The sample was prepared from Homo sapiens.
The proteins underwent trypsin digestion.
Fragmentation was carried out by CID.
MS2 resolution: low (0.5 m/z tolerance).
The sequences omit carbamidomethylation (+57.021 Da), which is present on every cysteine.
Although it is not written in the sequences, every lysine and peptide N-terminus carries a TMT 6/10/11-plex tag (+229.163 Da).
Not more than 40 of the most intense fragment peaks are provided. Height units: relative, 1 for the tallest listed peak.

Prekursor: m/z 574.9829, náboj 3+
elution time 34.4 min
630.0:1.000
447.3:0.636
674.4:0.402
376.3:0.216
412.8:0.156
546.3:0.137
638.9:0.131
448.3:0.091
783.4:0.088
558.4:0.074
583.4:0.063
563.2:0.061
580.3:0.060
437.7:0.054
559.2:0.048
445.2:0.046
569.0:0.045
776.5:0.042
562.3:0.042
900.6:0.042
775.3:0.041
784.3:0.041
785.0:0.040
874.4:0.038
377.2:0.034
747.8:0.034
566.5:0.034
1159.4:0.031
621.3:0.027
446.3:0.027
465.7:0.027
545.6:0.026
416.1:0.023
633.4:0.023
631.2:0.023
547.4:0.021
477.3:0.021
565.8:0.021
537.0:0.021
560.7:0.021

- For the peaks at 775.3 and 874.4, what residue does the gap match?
  It works out to 99.1, which fits valine (V) (residue mass 99.1).

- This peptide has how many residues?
  Residue count: 12.

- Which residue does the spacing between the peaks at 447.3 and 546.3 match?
  The residue mass of valine (V) is 99.1, which matches the gap of 99.0.

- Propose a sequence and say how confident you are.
  DMEGLVDTSVAK [secure]

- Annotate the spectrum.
  376.3 y1+ | 377.2 y1+ iso1 | 437.7 b6++ | 447.3 y2+ | 448.3 y2+ iso1 | 546.3 y3+ | 547.4 y3+ iso1 | 580.3 b9-H2O++ | 630.0 b10-H2O++ | 633.4 y4+ | 638.9 b10++ | 674.4 b11++ | 775.3 b5+ | 874.4 b6+